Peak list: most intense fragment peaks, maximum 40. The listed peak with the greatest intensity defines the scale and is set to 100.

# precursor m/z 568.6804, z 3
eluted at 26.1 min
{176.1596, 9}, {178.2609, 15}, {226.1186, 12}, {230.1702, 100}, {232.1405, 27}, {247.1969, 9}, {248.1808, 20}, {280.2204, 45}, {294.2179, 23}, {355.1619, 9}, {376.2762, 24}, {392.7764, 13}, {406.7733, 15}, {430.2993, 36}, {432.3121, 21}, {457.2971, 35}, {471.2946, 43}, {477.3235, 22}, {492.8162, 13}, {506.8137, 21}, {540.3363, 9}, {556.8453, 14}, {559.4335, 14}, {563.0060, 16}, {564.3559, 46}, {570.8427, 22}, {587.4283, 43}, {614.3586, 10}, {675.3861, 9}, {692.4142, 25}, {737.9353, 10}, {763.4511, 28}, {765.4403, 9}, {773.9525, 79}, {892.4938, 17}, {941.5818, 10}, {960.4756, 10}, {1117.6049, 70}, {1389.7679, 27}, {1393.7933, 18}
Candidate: [+229.1629]-K[+229.1629]PQEAQSTK[+229.1629] (prob. 99%)
Mods: a TMT 6/10/11-plex tag on the N-terminus, a TMT 6/10/11-plex tag on K1 and a TMT 6/10/11-plex tag on K9 | Mass error: +0.4 ppm | Intensity explained: 58% | Cleavages seen: 7 of 8 | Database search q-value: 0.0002 | Order not fixed by the main ion series: P2-Q3
Annotation: 226.1186 int(PQ); 230.1702 intact tag; 294.2179 b1^2; 355.1619 int(PQE); 376.2762 y1; 406.7733 b3^2; 471.2946 b4^2; 477.3235 y2; 506.8137 b5^2; 559.4335 a1; 563.0060 p-NH3^3; 564.3559 y3; 570.8427 b6^2; 587.4283 b1; 614.3586 b7^2; 675.3861 y4-NH3; 692.4142 y4; 763.4511 y5; 892.4938 y6; 941.5818 b4; 1117.6049 y8

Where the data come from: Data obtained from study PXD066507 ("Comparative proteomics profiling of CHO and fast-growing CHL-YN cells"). The sample comes from Cricetulus griseus. Protease: trypsin. Spectra were recorded on Orbitrap Fusion Lumos using HCD fragmentation.